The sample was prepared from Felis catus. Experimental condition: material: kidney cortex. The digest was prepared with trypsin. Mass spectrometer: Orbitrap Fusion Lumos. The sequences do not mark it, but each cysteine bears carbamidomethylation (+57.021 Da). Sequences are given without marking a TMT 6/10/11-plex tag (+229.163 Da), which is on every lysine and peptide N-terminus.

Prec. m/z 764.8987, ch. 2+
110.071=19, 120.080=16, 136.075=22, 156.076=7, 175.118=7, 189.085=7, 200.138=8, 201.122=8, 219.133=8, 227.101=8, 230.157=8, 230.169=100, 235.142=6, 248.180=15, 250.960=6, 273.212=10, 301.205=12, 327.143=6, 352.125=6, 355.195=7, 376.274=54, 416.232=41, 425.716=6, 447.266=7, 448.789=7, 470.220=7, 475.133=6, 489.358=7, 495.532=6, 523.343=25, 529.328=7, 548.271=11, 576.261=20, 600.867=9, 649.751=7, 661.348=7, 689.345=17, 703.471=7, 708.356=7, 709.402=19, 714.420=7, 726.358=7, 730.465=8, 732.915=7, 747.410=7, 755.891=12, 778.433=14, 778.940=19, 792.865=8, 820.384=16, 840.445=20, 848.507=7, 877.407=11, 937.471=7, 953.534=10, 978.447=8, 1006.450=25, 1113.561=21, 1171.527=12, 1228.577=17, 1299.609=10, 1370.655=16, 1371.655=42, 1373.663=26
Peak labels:
120.080 → Imm-F
230.169 → tag ion
273.212 → a1
301.205 → b1
376.274 → y1
416.232 → b2
523.343 → y2
548.271 → a3
576.261 → b3
661.348 → a4
689.345 → b4
709.402 → y4
755.891 → parent-H2O^2
820.384 → b5
840.445 → y5
877.407 → b6
953.534 → y6
978.447 → a7
1006.450 → b7
1113.561 → y7
1228.577 → y8
Candidate: ADCLMGEFK
Match confidence: secure, 99%
Modified residues: only the fixed ones
Formula: C61[13C]8H111N13[15N]2O19S2
Monoisotopic mass: 1527.7831 Da
Share of listed intensity explained: 52%
Backbone bonds with an ion: 8 of 8
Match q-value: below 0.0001
Source protein: C2 domain-containing protein (MYOF, A0ABI7XJ63)
Residues: 273-281
Taxon: Felis catus
Order not fixed by the main ion series: none